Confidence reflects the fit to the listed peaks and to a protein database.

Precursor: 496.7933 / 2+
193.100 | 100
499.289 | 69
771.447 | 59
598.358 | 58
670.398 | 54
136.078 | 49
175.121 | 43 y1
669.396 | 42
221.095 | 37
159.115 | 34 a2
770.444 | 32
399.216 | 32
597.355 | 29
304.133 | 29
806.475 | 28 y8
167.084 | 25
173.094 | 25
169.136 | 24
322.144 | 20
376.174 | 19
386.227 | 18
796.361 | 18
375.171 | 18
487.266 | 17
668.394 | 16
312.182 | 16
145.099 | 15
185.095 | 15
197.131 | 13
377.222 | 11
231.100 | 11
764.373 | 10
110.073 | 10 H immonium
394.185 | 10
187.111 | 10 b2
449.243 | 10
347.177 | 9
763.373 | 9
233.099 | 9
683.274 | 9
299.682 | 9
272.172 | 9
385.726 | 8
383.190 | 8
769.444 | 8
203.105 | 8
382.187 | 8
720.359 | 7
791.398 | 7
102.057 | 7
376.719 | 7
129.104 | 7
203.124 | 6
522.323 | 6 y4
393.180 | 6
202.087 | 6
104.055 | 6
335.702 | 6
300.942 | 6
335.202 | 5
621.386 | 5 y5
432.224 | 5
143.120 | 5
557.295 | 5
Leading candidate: SVGGAVIHPR (confidence 0.90)
PTMs: none; Elemental formula: C43H73N15O12; Calculated monoisotopic mass: 991.5563 Da; Intensity explained: 11%; Cleavages seen: 4 of 9; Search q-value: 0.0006

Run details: The protease used was trypsin. Peptides were fragmented with HCD and the spectra were recorded on Q Exactive HF-X.